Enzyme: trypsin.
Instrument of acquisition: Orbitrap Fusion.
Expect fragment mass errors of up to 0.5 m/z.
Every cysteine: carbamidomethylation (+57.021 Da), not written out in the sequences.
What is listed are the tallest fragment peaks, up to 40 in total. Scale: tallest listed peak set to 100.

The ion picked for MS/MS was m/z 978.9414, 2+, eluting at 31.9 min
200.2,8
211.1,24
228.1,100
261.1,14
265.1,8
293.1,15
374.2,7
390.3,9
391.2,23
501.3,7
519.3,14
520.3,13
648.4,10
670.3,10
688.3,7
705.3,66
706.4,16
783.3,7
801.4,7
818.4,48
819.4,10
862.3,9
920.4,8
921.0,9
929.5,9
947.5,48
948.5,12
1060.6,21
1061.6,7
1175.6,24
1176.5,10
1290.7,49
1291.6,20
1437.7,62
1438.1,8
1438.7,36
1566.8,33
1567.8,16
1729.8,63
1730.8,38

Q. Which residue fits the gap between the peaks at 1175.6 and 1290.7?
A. The gap amounts to 115.1; the matching residue is aspartate (D) at residue mass 115.0.

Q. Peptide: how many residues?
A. It has 16 residues.

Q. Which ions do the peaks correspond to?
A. 261.1 is y2 +NK, 390.3 is y3 +E, 519.3 is y4 +E, 648.4 is y5 +E, 705.3 is y6 +G, 818.4 is y7 +L, 947.5 is y8 +E, 1060.6 is y9 +I, 1175.6 is y10 +D, 1290.7 is y11 +D, 1437.7 is y12 +F, 1566.8 is y13 +E, 1729.8 is y14 +Y, 228.1 is b2 +VQ, 391.2 is b3 +Y, 520.3 is b4 +E, 501.3 is y4-H2O, 688.3 is y6-NH3, 801.4 is y7-NH3, 920.4 is y15-H2O²⁺, 211.1 is b2-NH3, 374.2 is b3-NH3, 200.2 is a2, 929.5 is y8-H2O or y15²⁺, 706.4 is y6 M+1, 819.4 is y7 M+1, 948.5 is y8 M+1, 1061.6 is y9 M+1, 1176.5 is y10 M+1, 1730.8 is y14 M+1

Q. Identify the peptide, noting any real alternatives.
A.
  VQYEFDDIELGEEENK, probability 99%

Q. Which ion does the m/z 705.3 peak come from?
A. Ion y6 is the peak at m/z 705.3: the last 6 residues (GEEENK), charge 1+.